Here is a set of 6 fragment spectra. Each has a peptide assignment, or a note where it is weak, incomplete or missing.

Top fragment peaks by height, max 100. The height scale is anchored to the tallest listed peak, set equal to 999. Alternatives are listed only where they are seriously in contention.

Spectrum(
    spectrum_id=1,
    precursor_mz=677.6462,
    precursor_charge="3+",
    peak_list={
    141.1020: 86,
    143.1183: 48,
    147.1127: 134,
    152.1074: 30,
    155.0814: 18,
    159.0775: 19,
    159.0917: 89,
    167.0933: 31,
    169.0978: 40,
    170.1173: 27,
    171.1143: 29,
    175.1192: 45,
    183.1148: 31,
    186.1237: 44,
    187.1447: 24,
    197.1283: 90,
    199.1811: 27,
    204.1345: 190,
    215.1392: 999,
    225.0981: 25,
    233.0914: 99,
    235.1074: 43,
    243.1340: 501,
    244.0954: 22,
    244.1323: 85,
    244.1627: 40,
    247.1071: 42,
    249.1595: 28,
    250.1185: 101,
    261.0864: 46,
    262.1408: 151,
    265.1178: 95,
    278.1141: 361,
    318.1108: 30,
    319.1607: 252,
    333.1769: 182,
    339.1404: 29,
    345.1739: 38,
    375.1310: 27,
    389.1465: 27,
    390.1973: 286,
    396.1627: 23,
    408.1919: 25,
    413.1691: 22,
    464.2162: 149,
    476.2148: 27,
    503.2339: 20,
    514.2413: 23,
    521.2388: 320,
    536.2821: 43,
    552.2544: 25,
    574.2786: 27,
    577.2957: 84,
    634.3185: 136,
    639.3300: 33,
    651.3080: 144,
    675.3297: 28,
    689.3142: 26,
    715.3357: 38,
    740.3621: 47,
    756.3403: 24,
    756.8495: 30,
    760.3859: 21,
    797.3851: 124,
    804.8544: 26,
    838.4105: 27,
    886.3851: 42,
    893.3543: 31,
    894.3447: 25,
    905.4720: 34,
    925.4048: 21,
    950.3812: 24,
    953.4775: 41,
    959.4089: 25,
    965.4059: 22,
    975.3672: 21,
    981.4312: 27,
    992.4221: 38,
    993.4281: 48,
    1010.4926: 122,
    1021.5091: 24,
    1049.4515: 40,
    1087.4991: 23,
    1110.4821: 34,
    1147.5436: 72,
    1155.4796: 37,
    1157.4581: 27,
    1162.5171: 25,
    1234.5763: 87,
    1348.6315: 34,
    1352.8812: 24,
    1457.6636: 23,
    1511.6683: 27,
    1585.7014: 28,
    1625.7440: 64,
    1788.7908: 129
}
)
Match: LEYNYNSHNVYIMADK[Carbamidomethyl]
Confidence: 35%
Next best: LEYNYNSHNVYIMAD[Carbamidomethyl]K, 15%; LEYNYNSH[Carbamidomethyl]NVYIMADK, 10%; LEYNYNSHNVYIM[Carbamidomethyl]ADK, 10%; another sequence or form, 30%
Fragment assignments, assuming the first: 186.1237 = y1-H2O | 204.1345 = y1 | 215.1392 = a2 | 225.0981 = int(SH) | 243.1340 = b2 | 250.1185 = int(YN-CO) | 278.1141 = int(YN) | 318.1108 = int(MAD) | 319.1607 = y2 | 339.1404 = int(NSH) | 390.1973 = y3 | 408.1919 = int(YIM) | 503.2339 = y4-H2O | 514.2413 = int(HNVY) | 521.2388 = y4 | 574.2786 = y9²⁺ | 634.3185 = y5 | 756.3403 = y12²⁺ | 797.3851 = y6 | 804.8544 = y13-NH3²⁺ | 886.3851 = y14-NH3²⁺ | 959.4089 = y15²⁺ | 1010.4926 = y8 | 1147.5436 = y9 | 1234.5763 = y10 | 1348.6315 = y11 | 1511.6683 = y12 | 1625.7440 = y13 | 1788.7908 = y14

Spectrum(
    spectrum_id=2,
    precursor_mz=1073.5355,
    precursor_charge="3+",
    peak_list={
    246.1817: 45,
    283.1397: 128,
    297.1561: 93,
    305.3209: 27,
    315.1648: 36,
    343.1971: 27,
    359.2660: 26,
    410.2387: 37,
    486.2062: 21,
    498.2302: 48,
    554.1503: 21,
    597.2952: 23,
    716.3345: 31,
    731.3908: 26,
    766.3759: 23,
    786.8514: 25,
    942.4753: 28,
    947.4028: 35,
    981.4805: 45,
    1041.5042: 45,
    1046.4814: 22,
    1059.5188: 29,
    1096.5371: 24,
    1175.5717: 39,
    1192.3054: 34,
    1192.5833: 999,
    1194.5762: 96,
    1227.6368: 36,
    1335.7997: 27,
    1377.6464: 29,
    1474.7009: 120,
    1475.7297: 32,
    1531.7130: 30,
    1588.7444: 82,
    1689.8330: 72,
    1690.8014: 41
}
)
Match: NVTLQC[Carbamidomethyl]LTEIGGLQTGGPGQPNSYDEQLVK with an M+2 precursor
Confidence: 90%
Calculated monoisotopic mass: 3215.5769 Da
Bonds covered: 14 of 29
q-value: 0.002
Fragment assignments: 246.1817 = y2 | 283.1397 = int(PGQ) | 297.1561 = b3-H2O | 315.1648 = b3 | 343.1971 = int(TLQ) | 359.2660 = y3 | 410.2387 = b4-H2O | 716.3345 = b6 | 731.3908 = y6 | 766.3759 = y14²⁺ | 981.4805 = y8 | 1041.5042 = b9-H2O | 1059.5188 = b9 | 1175.5717 = y10-NH3 | 1192.5833 = y10 | 1194.5762 = y23²⁺ | 1377.6464 = y12 | 1474.7009 = y13 | 1531.7130 = y14 | 1588.7444 = y15 | 1689.8330 = y16

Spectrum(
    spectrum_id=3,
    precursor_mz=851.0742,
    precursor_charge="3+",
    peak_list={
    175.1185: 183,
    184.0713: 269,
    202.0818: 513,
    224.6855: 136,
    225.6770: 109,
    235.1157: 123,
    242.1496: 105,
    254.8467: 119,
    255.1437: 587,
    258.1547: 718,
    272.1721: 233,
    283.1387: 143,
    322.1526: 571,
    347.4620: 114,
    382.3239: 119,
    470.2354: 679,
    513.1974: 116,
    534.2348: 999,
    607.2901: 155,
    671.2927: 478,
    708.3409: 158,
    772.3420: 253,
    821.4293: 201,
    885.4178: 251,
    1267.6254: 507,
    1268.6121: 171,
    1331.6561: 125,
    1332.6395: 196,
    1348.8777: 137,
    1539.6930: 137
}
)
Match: GGSVNGFTLDNGVGEFILTHPDM[Oxidation]R with an M+2 precursor
Confidence: 45%
Next best: GGSVNGFTLDN[Deamidated]GVGEFILTHPDM[Oxidation]R with an M+1 precursor, 20%; GGSVN[Deamidated]GFTLDNGVGEFILTHPDM[Oxidation]R with an M+1 precursor, 20%
Fragment assignments, assuming the first: 175.1185 = y1 | 184.0713 = b3-H2O | 202.0818 = b3 | 258.1547 = y2-CH4SO | 283.1387 = b4-H2O | 322.1526 = y2 | 470.2354 = y4-CH4SO | 534.2348 = y4 | 607.2901 = y5-CH4SO | 671.2927 = y5 | 708.3409 = y6-CH4SO | 772.3420 = y6 | 821.4293 = y7-CH4SO | 885.4178 = y7 | 1331.6561 = y11

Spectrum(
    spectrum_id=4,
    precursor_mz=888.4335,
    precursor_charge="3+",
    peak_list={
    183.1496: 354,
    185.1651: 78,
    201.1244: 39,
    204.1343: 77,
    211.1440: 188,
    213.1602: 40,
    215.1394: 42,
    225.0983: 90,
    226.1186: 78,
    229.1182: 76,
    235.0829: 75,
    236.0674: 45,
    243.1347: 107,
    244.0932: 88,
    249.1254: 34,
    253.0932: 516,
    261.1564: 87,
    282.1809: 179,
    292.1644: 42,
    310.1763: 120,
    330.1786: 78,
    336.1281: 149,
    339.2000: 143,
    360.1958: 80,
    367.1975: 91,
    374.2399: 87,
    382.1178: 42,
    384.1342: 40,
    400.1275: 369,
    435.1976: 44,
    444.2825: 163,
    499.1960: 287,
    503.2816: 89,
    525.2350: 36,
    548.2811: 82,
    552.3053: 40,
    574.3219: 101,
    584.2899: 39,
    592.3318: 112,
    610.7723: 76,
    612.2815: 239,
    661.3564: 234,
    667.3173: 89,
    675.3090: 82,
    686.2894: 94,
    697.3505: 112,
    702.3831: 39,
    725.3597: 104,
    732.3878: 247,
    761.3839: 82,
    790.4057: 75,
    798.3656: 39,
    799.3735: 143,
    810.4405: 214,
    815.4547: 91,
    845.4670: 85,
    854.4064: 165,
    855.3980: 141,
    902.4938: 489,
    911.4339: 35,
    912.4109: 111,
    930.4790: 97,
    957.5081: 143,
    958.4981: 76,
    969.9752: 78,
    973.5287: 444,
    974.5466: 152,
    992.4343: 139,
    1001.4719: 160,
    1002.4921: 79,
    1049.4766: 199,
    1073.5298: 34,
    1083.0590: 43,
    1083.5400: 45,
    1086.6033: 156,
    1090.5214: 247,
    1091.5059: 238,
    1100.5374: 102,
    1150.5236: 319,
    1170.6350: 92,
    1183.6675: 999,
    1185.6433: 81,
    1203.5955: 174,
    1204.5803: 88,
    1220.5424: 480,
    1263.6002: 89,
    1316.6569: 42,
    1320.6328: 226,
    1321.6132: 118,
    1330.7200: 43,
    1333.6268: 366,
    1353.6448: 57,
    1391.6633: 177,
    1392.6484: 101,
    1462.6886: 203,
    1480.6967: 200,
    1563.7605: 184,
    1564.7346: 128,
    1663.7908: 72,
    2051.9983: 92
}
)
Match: DHM[Oxidation]VLLEFVTAAGITH[Carbamidomethyl]GMDELYK
Confidence: 50%
Next best: DHM[Oxidation]VLLEFVTAAGITHGM[Carbamidomethyl]DELYK, 20%; another sequence or form, 30%
Fragment assignments, assuming the first: 225.0983 = a2 | 235.0829 = b2-H2O | 253.0932 = b2 | 292.1644 = y2-H2O | 310.1763 = y2 | 336.1281 = b3-CH4SO | 360.1958 = int(M[Oxidation]VL) | 382.1178 = b3-H2O | 400.1275 = b3 | 435.1976 = b4-CH4SO | 499.1960 = b4 | 525.2350 = y8²⁺ | 548.2811 = b5-CH4SO | 552.3053 = y4 | 584.2899 = a5 | 612.2815 = b5 | 667.3173 = y5 | 725.3597 = b6 | 790.4057 = b7-CH4SO | 798.3656 = y6 | 854.4064 = b7 | 855.3980 = y7 | 969.9752 = y17²⁺ | 1001.4719 = b8 | 1049.4766 = y8 | 1083.0590 = y19²⁺ | 1100.5374 = b9 | 1150.5236 = y9 | 1263.6002 = y10 | 1320.6328 = y11 | 1391.6633 = y12 | 1462.6886 = y13 | 1563.7605 = y14 | 2051.9983 = y18

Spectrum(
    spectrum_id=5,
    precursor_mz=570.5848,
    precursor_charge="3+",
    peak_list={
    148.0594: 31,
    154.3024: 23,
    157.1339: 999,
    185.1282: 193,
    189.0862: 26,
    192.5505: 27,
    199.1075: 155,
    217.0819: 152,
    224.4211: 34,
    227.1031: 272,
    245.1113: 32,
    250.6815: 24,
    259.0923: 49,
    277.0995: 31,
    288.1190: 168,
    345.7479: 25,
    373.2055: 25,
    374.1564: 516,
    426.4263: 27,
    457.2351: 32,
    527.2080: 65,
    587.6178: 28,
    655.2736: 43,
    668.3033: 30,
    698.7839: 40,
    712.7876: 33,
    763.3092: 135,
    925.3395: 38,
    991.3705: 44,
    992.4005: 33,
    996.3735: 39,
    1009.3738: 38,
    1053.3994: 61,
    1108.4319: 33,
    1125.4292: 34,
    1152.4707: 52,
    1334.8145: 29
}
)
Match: AITDAIEAGELDVPEE and a calcium ion in place of two protons (+37.947 Da), position not fixed by the fragments
Confidence: 40%
Next best: another sequence or form, 60%
Fragment assignments: 148.0594 = y1 | 157.1339 = a2 | 185.1282 = b2 | 189.0862 = int(TD-CO) | 199.1075 = int(PE-CO) | 217.0819 = int(TD) | 227.1031 = int(PE) | 259.0923 = y2-H2O | 277.0995 = y2 | 288.1190 = int(TDA) | 374.1564 = y3 | 925.3395 = y8 | 996.3735 = y9 | 1125.4292 = y10

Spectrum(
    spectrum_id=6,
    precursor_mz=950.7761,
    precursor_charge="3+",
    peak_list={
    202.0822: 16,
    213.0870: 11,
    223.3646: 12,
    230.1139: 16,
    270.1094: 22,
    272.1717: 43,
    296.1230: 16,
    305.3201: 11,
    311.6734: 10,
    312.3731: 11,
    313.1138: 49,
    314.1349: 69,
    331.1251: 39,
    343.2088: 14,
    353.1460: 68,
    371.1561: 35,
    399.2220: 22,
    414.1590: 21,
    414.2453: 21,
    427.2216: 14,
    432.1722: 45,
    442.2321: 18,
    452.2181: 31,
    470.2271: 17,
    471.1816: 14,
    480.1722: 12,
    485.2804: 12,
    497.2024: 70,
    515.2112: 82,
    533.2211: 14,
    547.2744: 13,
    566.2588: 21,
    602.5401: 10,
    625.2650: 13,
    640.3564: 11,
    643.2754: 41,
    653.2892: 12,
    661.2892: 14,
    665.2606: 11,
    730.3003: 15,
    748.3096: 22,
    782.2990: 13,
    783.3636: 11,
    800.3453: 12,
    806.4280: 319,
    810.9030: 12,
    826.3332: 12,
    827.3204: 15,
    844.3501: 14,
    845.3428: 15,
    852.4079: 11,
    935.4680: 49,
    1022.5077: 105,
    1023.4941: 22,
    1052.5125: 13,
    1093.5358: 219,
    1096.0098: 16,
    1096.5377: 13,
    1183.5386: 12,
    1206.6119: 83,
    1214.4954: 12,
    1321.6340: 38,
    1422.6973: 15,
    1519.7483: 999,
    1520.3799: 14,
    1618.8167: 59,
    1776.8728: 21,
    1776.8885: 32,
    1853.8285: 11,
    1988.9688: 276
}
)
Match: [Carbamidomethyl]-GSETTQSNPDGTVPTDIASEPSHAAAPR
Confidence: 75%
Next best: another sequence or form, 25%
Fragment assignments: 202.0822 = b2 | 213.0870 = int(PD) | 230.1139 = int(TQ) | 270.1094 = int(PDG) | 272.1717 = y2 | 296.1230 = int(PTD-H2O) | 311.6734 = y6²⁺ | 313.1138 = b3-H2O | 314.1349 = int(PTD) | 331.1251 = b3 | 343.2088 = y3 | 371.1561 = int(PDGT) | 399.2220 = int(TVPT) | 414.1590 = b4-H2O | 414.2453 = y4 | 427.2216 = int(PTDI) | 432.1722 = b4 | 470.2271 = int(PDGTV) | 485.2804 = y5 | 515.2112 = b5-H2O | 533.2211 = b5 | 547.2744 = y11²⁺ | 643.2754 = b6-H2O | 730.3003 = b7-H2O | 748.3096 = b7 | 806.4280 = y8 | 844.3501 = b8-H2O | 935.4680 = y9 | 1022.5077 = y10 | 1093.5358 = y11 | 1206.6119 = y12 | 1214.4954 = b12-H2O | 1422.6973 = y14 | 1519.7483 = y15 | 1618.8167 = y16 | 1776.8885 = y18 | 1988.9688 = y20

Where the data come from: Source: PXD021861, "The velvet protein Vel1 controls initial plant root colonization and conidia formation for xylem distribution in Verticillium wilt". Species: Verticillium dahliae JR2. The digesting enzyme was trypsin. MS/MS acquired on Q Exactive HF. These are deconvoluted peaks, so an ion of higher charge, the precursor included, can appear at its 1+ m/z.